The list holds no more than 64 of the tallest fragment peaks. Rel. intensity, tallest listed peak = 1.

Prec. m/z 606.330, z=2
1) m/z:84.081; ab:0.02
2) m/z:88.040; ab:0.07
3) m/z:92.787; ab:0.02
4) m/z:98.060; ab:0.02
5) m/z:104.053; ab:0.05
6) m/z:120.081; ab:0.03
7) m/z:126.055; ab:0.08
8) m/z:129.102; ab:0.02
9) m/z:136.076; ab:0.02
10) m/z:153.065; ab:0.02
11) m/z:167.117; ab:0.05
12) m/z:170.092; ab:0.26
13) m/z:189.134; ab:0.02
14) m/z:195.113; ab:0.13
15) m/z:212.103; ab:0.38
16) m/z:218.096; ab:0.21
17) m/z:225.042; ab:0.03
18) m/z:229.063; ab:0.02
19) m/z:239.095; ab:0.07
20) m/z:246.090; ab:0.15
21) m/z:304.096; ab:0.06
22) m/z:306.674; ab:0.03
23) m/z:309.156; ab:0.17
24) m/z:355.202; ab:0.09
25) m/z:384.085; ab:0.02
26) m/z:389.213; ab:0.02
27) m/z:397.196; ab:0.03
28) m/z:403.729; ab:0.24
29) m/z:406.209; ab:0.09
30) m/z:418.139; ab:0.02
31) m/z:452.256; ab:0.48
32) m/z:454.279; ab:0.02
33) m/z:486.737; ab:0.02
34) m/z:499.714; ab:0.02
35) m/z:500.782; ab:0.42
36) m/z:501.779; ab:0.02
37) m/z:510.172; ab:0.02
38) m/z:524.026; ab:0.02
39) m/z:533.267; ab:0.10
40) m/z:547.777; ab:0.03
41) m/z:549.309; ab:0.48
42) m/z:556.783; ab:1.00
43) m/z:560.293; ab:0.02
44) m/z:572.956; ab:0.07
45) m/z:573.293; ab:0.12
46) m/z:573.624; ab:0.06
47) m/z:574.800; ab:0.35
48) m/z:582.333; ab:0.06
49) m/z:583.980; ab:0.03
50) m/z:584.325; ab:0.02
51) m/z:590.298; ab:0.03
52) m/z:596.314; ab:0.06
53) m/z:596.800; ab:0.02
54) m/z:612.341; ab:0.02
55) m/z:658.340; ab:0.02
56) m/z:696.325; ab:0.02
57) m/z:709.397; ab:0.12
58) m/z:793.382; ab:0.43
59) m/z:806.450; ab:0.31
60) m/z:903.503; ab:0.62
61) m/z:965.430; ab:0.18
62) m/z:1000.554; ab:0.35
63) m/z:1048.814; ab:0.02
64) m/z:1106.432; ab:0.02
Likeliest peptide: GGPPPPPPPATGR[+14.0157]
Confidence: 99%
Mods: methylation on R13
Monoisotopic mass: 1210.6459 Da
Matched intensity: 50%
From protein: Actin nucleation-promoting factor WAS (WAS, P42768)
Position in protein: 365-377
Organism: Homo sapiens
Measured neutral mass: 1210.645 Da
Order taken from the database: P8-G12
Peak identities: [(189.134, "y1"), (612.341, "y6"), (306.674, "y6++"), (709.397, "y7"), (355.202, "y7++"), (806.450, "y8"), (403.729, "y8++"), (903.503, "y9"), (452.256, "y9++"), (1000.554, "y10"), (500.782, "y10++"), (549.309, "y11++"), (212.103, "b3"), (309.156, "b4"), (406.209, "b5"), (167.117, "int(PP-CO)"), (195.113, "int(PP)")]

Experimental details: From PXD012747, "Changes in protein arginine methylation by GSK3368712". Species sampled: Homo sapiens. Digestion: trypsin. Spectra were acquired by HCD fragmentation.